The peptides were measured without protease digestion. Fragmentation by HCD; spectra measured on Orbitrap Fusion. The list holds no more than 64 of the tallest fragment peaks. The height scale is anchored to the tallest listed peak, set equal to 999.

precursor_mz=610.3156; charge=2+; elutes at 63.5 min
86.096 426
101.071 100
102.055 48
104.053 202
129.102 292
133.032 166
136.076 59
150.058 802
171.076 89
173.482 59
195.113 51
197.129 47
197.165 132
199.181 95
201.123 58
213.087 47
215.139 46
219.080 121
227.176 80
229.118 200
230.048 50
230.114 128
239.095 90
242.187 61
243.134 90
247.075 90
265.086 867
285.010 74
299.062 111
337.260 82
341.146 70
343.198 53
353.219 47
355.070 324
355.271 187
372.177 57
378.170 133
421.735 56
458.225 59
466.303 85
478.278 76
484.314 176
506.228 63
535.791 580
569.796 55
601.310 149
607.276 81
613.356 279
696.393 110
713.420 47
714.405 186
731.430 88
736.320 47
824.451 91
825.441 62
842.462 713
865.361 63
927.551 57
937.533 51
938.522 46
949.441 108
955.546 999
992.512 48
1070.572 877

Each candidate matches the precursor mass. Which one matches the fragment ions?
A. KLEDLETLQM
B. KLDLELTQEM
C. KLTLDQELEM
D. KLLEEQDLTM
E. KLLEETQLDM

Option E, KLLEETQLDM. The b and y ions that match come to 4 for A, 4 for B, 4 for C, 10 for D and 18 for E.

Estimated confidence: confident
Interpreted peaks:
86.096: L/I immonium
101.071: Q immonium
102.055: E immonium
104.053: M immonium
150.058: y1
199.181: int. LL-CO
201.123: int. LD-CO
215.139: int. LE-CO
227.176: int. LL
229.118: int. LD
230.114: int. TQ
242.187: b2
243.134: int. LE
247.075: y2-H2O
265.086: y2
337.260: b3-H2O
343.198: int. TQL
355.271: b3
372.177: int. LEE
378.170: y3
421.735: b7²⁺
458.225: int. TQLD
466.303: b4-H2O
478.278: b8²⁺
484.314: b4
506.228: y4
535.791: b9²⁺
601.310: precursor-H2O²⁺
607.276: y5
613.356: b5
696.393: b6-H2O
714.405: b6
736.320: y6
824.451: b7-H2O
825.441: b7-NH3
842.462: b7
865.361: y7
927.551: a8
937.533: b8-H2O
938.522: b8-NH3
955.546: b8
1070.572: b9